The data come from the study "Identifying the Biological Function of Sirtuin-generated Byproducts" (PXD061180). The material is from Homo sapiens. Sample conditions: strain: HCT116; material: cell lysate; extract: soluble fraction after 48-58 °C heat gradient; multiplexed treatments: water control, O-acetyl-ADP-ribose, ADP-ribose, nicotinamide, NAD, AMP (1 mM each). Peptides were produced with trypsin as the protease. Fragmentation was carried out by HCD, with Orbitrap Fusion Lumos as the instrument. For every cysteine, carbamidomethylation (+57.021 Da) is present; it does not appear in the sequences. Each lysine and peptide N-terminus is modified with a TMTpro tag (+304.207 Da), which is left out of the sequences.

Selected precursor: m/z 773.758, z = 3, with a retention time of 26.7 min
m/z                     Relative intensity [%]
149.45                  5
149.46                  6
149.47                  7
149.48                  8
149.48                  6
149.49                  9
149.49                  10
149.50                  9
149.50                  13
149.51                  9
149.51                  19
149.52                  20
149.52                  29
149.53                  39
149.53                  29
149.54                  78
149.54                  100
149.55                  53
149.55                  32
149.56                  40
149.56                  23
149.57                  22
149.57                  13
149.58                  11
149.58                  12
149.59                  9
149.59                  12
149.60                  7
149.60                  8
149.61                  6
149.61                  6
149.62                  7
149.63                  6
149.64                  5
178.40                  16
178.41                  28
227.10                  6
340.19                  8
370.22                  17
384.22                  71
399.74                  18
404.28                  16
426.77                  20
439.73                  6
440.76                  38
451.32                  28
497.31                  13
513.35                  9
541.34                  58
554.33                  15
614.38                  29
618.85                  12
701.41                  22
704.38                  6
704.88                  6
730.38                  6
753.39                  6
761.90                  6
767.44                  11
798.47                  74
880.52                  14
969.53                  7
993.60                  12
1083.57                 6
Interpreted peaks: 451.32 y1 +K; 614.38 y2 +Y; 701.41 y3 +S; 798.47 y4 +P; 399.74 y4 2+; 969.53 y6 +GN; 1083.57 y7 +N; 404.28 b1 +V; 541.34 b2 +H; 767.44 b4 +PE; 384.22 b4 2+; 880.52 b5 +I; 440.76 b5 2+; 993.60 b6 +I; 497.31 b6 2+; 554.33 b7 2+ +N; 618.85 b8 2+ +E; 704.38 b10 2+ +NG; 513.35 a2; 340.19 int. PEI; 704.88 b10 2+ iso1
Putative peptide: VHPEIINENGNPSYK (0.99)
Mods: only the fixed ones
Theoretical neutral mass: 2318.2516 Da
Bonds covered: 13 of 14
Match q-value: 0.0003
Protein: Thioredoxin domain-containing protein 12 (TXNDC12, O95881)
Residues: 124-138
Protein's organism: Homo sapiens
Observed mass: 2318.252 Da
Residues the ladder does not order: P3-E4